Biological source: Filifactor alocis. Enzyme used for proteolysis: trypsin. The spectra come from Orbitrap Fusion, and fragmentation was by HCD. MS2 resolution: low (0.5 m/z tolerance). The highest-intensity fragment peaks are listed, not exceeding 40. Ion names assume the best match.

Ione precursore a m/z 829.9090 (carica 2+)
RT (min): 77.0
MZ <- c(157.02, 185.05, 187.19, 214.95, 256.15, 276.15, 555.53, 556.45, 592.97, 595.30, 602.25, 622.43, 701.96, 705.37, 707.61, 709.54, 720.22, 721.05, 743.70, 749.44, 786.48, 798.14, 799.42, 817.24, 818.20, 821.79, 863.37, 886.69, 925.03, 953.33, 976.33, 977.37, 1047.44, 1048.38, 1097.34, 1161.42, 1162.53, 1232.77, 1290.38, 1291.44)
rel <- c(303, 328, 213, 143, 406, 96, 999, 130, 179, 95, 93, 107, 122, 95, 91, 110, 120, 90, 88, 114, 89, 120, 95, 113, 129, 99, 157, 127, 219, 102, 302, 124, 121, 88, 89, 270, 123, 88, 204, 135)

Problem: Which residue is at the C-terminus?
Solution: Lysine (K).

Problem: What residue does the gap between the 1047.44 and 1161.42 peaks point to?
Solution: Spacing 113.98 -> asparagine (N), residue mass 114.04.

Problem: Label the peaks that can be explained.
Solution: 276.15 y2+, 602.25 y4+, 749.44 y5+, 863.37 y6+, 976.33 y7+, 1047.44 y8+, 1161.42 y9+, 1290.38 y10+, 185.05 b2+, 256.15 b3+, 595.30 b6-NH3+, 157.02 a2+, 977.37 y7+ 13C, 1048.38 y8+ 13C, 1162.53 y9+ 13C, 1291.44 y10+ 13C

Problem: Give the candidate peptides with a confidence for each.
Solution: AIALENALNM[+15.9949]YYEK - 99%